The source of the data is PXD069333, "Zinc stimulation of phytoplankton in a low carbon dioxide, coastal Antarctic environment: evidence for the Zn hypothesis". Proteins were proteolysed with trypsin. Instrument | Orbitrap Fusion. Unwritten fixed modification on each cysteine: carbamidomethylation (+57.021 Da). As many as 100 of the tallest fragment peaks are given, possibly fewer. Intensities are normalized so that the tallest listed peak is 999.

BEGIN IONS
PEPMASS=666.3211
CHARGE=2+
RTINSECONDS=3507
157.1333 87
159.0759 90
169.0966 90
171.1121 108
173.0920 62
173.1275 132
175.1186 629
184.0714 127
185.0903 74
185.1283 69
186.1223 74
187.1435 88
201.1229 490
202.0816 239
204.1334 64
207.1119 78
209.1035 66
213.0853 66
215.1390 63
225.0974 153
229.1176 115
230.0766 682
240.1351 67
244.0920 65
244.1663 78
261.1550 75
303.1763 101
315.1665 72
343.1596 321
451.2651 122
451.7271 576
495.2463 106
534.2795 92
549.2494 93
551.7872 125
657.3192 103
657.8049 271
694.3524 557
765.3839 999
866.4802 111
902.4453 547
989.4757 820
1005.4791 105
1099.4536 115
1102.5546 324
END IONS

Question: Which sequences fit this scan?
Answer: NDLSHANEYIR
Certainty: confident

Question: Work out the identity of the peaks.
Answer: 173.1275 int(LS-CO) | 175.1186 y1 | 201.1229 int(LS) | 202.0816 a2 | 209.1035 int(HA) | 225.0974 int(SH) | 229.1176 int(DL) | 230.0766 b2 | 244.0920 int(NE) | 315.1665 a3 | 343.1596 b3 | 451.2651 y3 | 451.7271 y7++ | 495.2463 y8++ | 551.7872 y9++ | 657.3192 parent-H2O++ | 657.8049 parent-NH3++ | 694.3524 y5 | 765.3839 y6 | 902.4453 y7 | 989.4757 y8 | 1102.5546 y9

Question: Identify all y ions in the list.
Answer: y1, y3, y5, y6, y7, y8 and y9.

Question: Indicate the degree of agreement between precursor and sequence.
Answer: Calculated m/z: 666.3206; error: +0.8 ppm.